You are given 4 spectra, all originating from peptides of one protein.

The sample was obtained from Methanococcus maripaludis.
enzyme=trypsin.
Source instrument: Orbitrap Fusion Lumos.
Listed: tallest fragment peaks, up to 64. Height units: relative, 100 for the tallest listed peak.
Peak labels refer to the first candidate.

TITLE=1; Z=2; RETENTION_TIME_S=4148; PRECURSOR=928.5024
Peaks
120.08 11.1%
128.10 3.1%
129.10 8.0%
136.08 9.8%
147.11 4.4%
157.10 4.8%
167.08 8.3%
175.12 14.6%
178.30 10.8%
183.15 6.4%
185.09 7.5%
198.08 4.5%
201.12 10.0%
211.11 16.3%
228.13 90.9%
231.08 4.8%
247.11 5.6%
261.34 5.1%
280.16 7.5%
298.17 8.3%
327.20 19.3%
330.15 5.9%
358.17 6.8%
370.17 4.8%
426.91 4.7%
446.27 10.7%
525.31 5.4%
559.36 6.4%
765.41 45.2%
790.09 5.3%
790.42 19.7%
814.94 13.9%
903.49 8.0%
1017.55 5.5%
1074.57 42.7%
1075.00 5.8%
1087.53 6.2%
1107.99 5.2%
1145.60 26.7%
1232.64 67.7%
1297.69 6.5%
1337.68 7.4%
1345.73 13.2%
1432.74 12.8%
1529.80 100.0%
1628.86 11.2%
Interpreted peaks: 157.10 = PS-CO internal | 167.08 = PS-H2O internal | 175.12 = y1+ | 185.09 = PS internal | 201.12 = SI internal | 211.11 = b2-NH3+ | 228.13 = b2+ | 280.16 = PSI-H2O internal | 298.17 = PSI internal | 327.20 = b3+ | 446.27 = y4+ | 559.36 = y5+ | 765.41 = y15++ | 790.42 = y7+ | 814.94 = y16++ | 903.49 = y8+ | 1017.55 = y9+ | 1074.57 = y10+ | 1145.60 = y11+ | 1232.64 = y12+ | 1345.73 = y13+ | 1432.74 = y14+ | 1529.80 = y15+ | 1628.86 = y16+
Rank 1: VQVPSISAGNIC(cam)ALTGLR [99%]

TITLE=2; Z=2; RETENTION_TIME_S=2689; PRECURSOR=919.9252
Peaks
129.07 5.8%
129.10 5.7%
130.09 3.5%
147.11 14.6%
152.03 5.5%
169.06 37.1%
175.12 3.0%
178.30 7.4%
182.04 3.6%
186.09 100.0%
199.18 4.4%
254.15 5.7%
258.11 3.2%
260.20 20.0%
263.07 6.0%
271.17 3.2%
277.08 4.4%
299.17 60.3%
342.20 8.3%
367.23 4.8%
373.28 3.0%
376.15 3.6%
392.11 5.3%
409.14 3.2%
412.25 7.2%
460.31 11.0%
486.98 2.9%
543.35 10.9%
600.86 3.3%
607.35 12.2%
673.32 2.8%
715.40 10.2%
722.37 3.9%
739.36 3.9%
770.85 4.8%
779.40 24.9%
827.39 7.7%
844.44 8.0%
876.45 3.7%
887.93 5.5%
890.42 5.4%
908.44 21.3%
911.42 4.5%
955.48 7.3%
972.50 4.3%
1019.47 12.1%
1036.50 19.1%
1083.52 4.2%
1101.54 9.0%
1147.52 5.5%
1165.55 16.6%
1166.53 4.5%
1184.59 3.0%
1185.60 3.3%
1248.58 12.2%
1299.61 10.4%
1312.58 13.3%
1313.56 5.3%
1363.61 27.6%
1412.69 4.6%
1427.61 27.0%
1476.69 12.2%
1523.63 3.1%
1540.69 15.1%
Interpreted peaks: 129.10 = y1-H2O+ | 130.09 = y1-NH3+ | 147.11 = y1+ | 169.06 = b2-NH3+ | 186.09 = b2+ | 258.11 = EQ internal | 260.20 = y2+ | 271.17 = a3+ | 277.08 = M(ox)E internal | 299.17 = b3+ | 342.20 = ILD internal | 373.28 = y3+ | 376.15 = LDM(ox) internal | 392.11 = DM(ox)E internal | 412.25 = b4+ | 460.31 = y4+ | 543.35 = y5-CH4SO+ | 607.35 = y5+ | 715.40 = y7-CH4SO+ | 722.37 = y6+ | 739.36 = b7-CH4SO+ | 770.85 = y13++ | 779.40 = y7+ | 827.39 = y14++ | 844.44 = y8-CH4SO+ | 887.93 = precursor-CH4SO++ | 890.42 = y8-H2O+ | 908.44 = y8+ | 911.42 = precursor-NH3++ | 972.50 = y9-CH4SO+ | 1019.47 = y9-NH3+ | 1036.50 = y9+ | 1101.54 = y10-CH4SO+ | 1147.52 = y10-H2O+ | 1165.55 = y10+ | 1248.58 = y11-CH4SO+ | 1312.58 = y11+ | 1363.61 = y12-CH4SO+ | 1427.61 = y12+ | 1476.69 = y13-CH4SO+ | 1540.69 = y13+
Rank 1: GQILDM(ox)EQEGDM(ox)SIIK [99%]

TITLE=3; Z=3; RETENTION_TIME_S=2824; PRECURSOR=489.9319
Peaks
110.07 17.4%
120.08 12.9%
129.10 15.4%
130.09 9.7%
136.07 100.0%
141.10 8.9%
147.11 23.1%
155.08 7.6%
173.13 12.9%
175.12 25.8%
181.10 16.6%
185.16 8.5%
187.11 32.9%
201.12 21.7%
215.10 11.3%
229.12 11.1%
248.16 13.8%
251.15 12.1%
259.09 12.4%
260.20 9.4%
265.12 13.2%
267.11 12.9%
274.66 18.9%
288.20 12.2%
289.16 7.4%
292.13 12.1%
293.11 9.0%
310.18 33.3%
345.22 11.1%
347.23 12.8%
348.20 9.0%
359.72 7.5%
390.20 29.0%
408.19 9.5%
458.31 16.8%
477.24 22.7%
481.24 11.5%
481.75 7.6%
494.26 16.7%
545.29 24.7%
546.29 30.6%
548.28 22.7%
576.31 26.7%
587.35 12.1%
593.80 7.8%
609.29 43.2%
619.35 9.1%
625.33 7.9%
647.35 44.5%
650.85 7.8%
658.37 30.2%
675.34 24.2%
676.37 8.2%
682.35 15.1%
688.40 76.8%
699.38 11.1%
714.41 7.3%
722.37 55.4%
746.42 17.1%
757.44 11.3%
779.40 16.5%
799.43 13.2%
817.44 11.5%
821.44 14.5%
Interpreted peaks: 110.07 = immonium H | 129.10 = y1-H2O+ | 130.09 = y1-NH3+ | 141.10 = a2+ | 147.11 = y1+ | 260.20 = y2+ | 347.23 = y3+ | 348.20 = PLH internal | 477.24 = PLHE internal | 494.26 = y4+ | 545.29 = y5-CH4SO+ | 548.28 = b5+ | 576.31 = PLHEV internal | 609.29 = y5+ | 619.35 = a6+ | 647.35 = b6+ | 658.37 = y6-CH4SO+ | 722.37 = y6+ | 746.42 = b7+ | 757.44 = y7-CH4SO+ | 821.44 = y7+
Rank 1: APLHEVVLDM(ox)SIK [99%]

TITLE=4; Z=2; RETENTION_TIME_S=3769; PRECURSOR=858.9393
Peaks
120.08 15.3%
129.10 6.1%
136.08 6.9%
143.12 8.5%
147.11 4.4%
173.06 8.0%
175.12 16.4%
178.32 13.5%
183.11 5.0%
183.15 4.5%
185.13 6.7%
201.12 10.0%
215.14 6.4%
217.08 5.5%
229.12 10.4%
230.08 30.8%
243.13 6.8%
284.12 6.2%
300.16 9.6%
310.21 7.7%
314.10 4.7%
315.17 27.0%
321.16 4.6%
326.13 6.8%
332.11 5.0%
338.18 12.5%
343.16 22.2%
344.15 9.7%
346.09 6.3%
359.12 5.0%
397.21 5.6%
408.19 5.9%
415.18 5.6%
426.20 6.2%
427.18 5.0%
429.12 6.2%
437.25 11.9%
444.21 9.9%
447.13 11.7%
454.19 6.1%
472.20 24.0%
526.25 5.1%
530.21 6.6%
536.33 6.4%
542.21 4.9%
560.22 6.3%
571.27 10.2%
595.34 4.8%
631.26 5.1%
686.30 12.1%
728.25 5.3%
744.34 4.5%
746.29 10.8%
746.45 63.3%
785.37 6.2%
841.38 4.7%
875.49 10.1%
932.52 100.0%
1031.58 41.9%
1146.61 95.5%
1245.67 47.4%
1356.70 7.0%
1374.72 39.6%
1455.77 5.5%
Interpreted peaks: 136.08 = immonium Y | 173.06 = b2+ | 175.12 = y1+ | 201.12 = EV-CO internal | 215.14 = IE-CO internal | 229.12 = EV internal | 230.08 = b3+ | 243.13 = IE internal | 284.12 = GEP internal | 300.16 = GIE internal | 310.21 = PIV internal | 315.17 = a4+ | 321.16 = y2-NH3+ | 326.13 = EVD-H2O internal | 338.18 = y2+ | 343.16 = b4+ | 344.15 = EVD internal | 437.25 = y3+ | 444.21 = a5+ | 454.19 = b5-H2O+ | 472.20 = b5+ | 571.27 = b6+ | 686.30 = b7+ | 746.45 = y6+ | 785.37 = b8+ | 875.49 = y7+ | 932.52 = y8+ | 1031.58 = y9+ | 1146.61 = y10+ | 1245.67 = y11+ | 1374.72 = y12+
Rank 1: DGGIEVDVGEPIVVYR [99%]

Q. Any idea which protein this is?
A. Elongation factor 2 (fusA, Q6LXI2).

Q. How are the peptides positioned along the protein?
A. APLHEVVLDMSIK (242-254), VQVPSISAGNICALTGLR (347-364), DGGIEVDVGEPIVVYR (455-470), GQILDMEQEGDMSIIK (656-671).

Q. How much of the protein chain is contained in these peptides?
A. 63 of 727 residues covered (9%).